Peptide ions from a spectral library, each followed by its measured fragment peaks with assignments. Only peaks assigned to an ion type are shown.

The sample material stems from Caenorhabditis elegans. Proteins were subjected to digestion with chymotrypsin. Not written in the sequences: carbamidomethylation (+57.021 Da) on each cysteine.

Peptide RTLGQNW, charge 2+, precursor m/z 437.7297
m/z 159.092 int 100 id immonium W
m/z 556.321 int 73 id b5
m/z 428.263 int 71 id b4
m/z 528.326 int 68 id a5
m/z 670.364 int 61 id b6
m/z 642.370 int 52 id a6
m/z 371.241 int 47 id b3
m/z 343.246 int 46 id a3
m/z 205.097 int 28 id y1
m/z 302.114 int 25 id y2-NH3
m/z 653.338 int 23 id b6-NH3
m/z 258.157 int 21 id b2
m/z 241.130 int 11 id b2-NH3
m/z 400.267 int 11 id a4
m/z 539.296 int 10 id b5-NH3
m/z 101.071 int 6 id immonium Q
m/z 112.087 int 6 id immonium R-NH3
m/z 319.141 int 5 id y2
m/z 354.214 int 4 id b3-NH3
m/z 230.161 int 4 id a2
m/z 410.252 int 3 id b4-H2O
m/z 538.311 int 3 id b5-H2O
m/z 240.146 int 2 id b2-H2O
m/z 299.172 int 2 id internal-LGQ
ID confidence: 99%